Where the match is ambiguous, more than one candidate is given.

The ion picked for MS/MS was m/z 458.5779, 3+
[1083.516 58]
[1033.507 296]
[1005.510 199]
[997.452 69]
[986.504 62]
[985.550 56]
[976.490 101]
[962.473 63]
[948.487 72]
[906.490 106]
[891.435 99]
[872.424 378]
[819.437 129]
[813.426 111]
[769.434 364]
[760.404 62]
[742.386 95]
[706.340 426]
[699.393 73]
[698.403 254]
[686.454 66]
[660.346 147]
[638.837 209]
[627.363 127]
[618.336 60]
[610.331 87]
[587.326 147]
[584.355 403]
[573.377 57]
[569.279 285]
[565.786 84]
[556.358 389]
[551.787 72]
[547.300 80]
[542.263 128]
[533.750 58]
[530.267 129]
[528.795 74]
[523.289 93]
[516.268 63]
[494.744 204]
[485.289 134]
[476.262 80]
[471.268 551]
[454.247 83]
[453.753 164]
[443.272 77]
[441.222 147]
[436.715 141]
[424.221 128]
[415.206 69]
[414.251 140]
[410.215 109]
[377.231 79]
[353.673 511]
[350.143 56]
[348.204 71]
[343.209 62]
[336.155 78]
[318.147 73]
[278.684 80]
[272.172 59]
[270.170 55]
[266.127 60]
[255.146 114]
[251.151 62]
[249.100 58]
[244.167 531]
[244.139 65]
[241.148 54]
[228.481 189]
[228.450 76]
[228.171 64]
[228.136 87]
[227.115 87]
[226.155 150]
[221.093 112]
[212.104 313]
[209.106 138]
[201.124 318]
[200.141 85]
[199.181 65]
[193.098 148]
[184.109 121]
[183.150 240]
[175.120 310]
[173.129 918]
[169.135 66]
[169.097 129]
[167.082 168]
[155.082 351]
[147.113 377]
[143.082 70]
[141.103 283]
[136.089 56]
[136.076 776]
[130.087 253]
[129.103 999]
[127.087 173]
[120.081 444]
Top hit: PGYANTLRDAAPK (confident, 99%)
Molecular formula: C60H96N18O19
Monoisotopic mass: 1372.7099 Da
Mass error: +1.4 ppm
Explained intensity: 26%
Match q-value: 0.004
Protein: Solute carrier family 25 member 3 (SLC25A3, Q00325)
Protein's organism: Homo sapiens
Termini: one end was not made by the enzyme
Residues whose order the peaks leave open: N5-D9
Peak assignments:
127.087  a2
129.103  y1-H2O
130.087  y1-NH3
136.076  immonium Y
147.113  y1
155.082  b2
226.155  y2-H2O
244.167  y2
318.147  b3
494.744  b9(2+)
528.795  y10(2+)
530.267  b10(2+)
565.786  b11(2+)
610.331  y11(2+)
638.837  y12(2+)
985.550  y9

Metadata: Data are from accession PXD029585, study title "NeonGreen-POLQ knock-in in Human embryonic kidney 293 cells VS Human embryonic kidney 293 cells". The material is from Homo sapiens. Sample conditions: strain: HEK-293T; material: nuclear extract; extract: mNeonGreen-Trap immunoprecipitation. For digestion, trypsin was used. Acquired on Orbitrap Exploris 480 with HCD.